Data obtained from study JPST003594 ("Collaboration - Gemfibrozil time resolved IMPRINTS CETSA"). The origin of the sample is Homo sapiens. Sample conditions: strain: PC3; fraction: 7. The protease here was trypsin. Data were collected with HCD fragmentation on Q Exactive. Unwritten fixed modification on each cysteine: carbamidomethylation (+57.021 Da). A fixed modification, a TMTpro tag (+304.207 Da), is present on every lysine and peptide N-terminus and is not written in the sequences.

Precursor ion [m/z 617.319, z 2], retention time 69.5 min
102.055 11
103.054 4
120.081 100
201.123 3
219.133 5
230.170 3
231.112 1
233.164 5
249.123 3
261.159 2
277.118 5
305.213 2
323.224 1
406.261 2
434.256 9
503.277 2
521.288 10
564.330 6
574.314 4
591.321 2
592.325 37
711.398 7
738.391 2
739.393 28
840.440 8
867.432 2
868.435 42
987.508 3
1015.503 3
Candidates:
1) ESAFEFLS 0.99
Modified residues: only the fixed ones; Share of listed intensity explained: 95%; Bond coverage: 6 of 7; Taxon: Homo sapiens; Measured neutral mass: 1232.623 Da; Residues whose order the peaks leave open: L7-S8
Assigned peaks: E immonium = 102.055, F immonium = 120.081, y2-H2O = 201.123, y2 = 219.133, internal FL-CO = 233.164, internal FE-CO = 249.123, internal FL = 261.159, internal FE = 277.118, tag ion = 305.213, a1 = 406.261, b1 = 434.256, b2-H2O = 503.277, b2 = 521.288, a3 = 564.330, b3-H2O = 574.314, b3 = 592.325, a4 = 711.398, b4 = 739.393, a5 = 840.440, b5 = 868.435, a6 = 987.508, b6 = 1015.503